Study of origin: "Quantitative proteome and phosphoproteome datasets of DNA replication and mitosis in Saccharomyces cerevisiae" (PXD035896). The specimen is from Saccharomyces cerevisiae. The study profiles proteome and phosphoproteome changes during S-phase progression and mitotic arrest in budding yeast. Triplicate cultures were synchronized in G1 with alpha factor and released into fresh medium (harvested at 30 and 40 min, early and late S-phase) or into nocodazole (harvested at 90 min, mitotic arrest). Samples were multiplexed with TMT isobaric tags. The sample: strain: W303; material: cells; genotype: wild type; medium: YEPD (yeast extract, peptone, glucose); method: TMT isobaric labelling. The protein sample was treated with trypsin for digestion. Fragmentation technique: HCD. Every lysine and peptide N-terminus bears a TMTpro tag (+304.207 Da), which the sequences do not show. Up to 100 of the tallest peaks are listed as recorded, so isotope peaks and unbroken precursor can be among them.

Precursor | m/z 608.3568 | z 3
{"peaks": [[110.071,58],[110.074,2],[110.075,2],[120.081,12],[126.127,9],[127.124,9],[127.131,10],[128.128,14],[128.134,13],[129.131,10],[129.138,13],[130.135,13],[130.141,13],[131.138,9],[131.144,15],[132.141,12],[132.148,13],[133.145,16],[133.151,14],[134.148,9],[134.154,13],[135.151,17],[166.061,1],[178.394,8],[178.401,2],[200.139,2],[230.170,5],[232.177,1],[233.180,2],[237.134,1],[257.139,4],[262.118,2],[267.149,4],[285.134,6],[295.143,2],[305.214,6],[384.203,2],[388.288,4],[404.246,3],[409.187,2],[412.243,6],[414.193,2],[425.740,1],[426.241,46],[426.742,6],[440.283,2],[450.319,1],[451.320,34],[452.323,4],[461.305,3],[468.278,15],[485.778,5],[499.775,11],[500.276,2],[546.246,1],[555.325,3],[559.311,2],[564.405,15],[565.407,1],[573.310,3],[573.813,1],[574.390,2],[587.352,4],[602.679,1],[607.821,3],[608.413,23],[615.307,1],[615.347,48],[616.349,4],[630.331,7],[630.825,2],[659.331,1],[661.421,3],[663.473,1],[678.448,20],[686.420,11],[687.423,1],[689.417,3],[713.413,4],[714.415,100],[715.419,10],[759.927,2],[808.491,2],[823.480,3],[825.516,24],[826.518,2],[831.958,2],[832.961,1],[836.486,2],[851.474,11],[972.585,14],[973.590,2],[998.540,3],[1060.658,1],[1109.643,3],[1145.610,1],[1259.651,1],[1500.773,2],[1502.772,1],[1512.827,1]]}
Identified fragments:
| m/z | ion |
|---|---|
| 451.320 | y(1) |
| 564.405 | y(2) |
| 678.448 | y(3) |
| 825.516 | y(4) |
| 972.585 | y(5) |
| 1109.643 | y(6) |
| 555.325 | y(6)(2+) |
| 468.278 | b(1) |
| 615.347 | b(2) |
| 714.415 | b(3) |
| 851.474 | b(4) |
| 426.241 | b(4)(2+) |
| 998.540 | b(5) |
| 499.775 | b(5)(2+) |
| 1145.610 | b(6) |
| 573.310 | b(6)(2+) |
| 1259.651 | b(7) |
| 630.331 | b(7)(2+) |
| 661.421 | y(3)-17 |
| 808.491 | y(4)-17 |
| 440.283 | a(1) |
| 587.352 | a(2) |
| 686.420 | a(3) |
| 823.480 | a(4) |
| 602.679 | p-17(3+) |
| 237.134 | internal VH |
| 257.139 | internal HF-28 |
| 262.118 | internal FN |
| 267.149 | internal FF-28 |
| 285.134 | internal HF |
| 295.143 | internal FF |
| 384.203 | internal FVH |
| 409.187 | internal FFN |
| 546.246 | internal HFFN |
| 110.071 | Imm-H |
| 120.081 | Imm-F |
| 305.214 | intact tag |
| 126.127 | tag reporter |
| 127.124 | tag reporter |
| 127.131 | tag reporter |
| 128.128 | tag reporter |
| 128.134 | tag reporter |
| 129.131 | tag reporter |
| 129.138 | tag reporter |
| 130.135 | tag reporter |
| 130.141 | tag reporter |
| 131.138 | tag reporter |
| 131.144 | tag reporter |
| 132.141 | tag reporter |
| 132.148 | tag reporter |
| 133.145 | tag reporter |
| 133.151 | tag reporter |
| 134.148 | tag reporter |
| 134.154 | tag reporter |
| 135.151 | tag reporter |
| 426.742 | b(4)(2+) iso1 |
| 452.323 | y(1) iso1 |
| 500.276 | b(5)(2+) iso1 |
| 565.407 | y(2) iso1 |
| 573.813 | b(6)(2+) iso1 |
| 616.349 | b(2) iso1 |
| 687.423 | a(3) iso1 |
| 715.419 | b(3) iso1 |
| 826.518 | y(4) iso1 |
| 973.590 | y(5) iso1 |
Candidates:
1) YFVHFFNIK [99%]
Precursor mass error: +3.2 ppm
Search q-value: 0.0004
Protein: Protein SGT1 (SGT1, Q08446)
Location: 94-102
Protein's organism: Saccharomyces cerevisiae